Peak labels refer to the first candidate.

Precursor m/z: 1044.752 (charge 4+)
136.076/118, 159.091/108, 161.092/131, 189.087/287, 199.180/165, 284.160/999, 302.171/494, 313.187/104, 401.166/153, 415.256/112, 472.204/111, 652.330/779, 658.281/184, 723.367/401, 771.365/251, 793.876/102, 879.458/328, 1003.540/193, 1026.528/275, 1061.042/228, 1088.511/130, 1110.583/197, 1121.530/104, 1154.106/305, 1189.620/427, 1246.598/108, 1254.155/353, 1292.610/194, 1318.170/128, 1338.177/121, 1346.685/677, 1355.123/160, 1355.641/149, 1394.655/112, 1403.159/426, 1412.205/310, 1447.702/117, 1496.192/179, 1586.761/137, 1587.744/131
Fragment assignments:
652.330,y6
723.367,y7
879.458,y9
1026.528,y10
1246.598,y12
1586.761,y15
793.876,y15 2+
1403.159,y26 2+
1496.192,y27 2+
189.087,b2
302.171,b3
415.256,b4
284.160,b3-H2O
161.092,a2
401.166,internal IGDD
136.076,imm. Y
159.091,imm. W
Best hit: TSIIGDDIAWIWPHEDGTFHAINPENGYFGVAPGTSYK (confidence 90%)
Modified residues: none | Elemental formula: C193H271N47O58 | Calculated monoisotopic mass: 4174.9701 Da | Intensity explained: 51% | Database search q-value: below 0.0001 | Source protein: Phosphoenolpyruvate carboxykinase [GTP] (pckG, B2URF0) | Residues: 295-332 | Taxon: Akkermansia muciniphila

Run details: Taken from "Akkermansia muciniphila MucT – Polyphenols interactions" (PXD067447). Species: Akkermansia muciniphila ATCC BAA-835. Experimental condition: strain: MucT (ATCC BAA-835); material: cells; medium: basal medium; treatment: vehicle control; time: 21 h. Protease used: trypsin. The instrument was Orbitrap Exploris 480, and the fragmentation method was HCD.